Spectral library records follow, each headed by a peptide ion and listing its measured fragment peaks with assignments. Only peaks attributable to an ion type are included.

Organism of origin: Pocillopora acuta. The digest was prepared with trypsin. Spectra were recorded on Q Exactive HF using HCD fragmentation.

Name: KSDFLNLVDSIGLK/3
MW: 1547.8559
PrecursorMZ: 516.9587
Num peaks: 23
120.08 318 imm(F)
129.10 522 y1-H2O
130.09 71 y1-NH3
147.11 180 y1
159.11 243 y3++
173.13 70 int SI-CO
183.11 66 int SI-H2O
201.12 118 int SI
260.20 78 y2
317.22 278 y3
350.13 52 int SDF
373.17 161 int DSIG
430.30 79 y4
478.23 308 b4
591.31 222 b5
614.35 60 y6-H2O
632.36 999 y6
688.33 299 b6-NH3
705.36 373 b6
731.43 469 y7
801.42 98 b7-NH3
818.44 252 b7
844.51 68 y8
Confidence: 99%

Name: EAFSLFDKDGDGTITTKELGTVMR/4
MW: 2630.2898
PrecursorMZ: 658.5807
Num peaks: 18
201.09 409 b2
320.16 354 a3
417.17 247 b4-H2O
563.30 697 y5
568.30 280 y10++
646.32 225 y18+++
676.38 734 y6
695.35 649 b6
703.89 343 y13++
762.05 331 y21+++
762.39 558 y21+++ M+1
788.40 230 y7-NH3
789.90 255 y15++
805.42 999 y7
847.43 399 y16++
933.52 402 y8
1034.55 296 y9
1135.60 386 y10
Confidence: 99%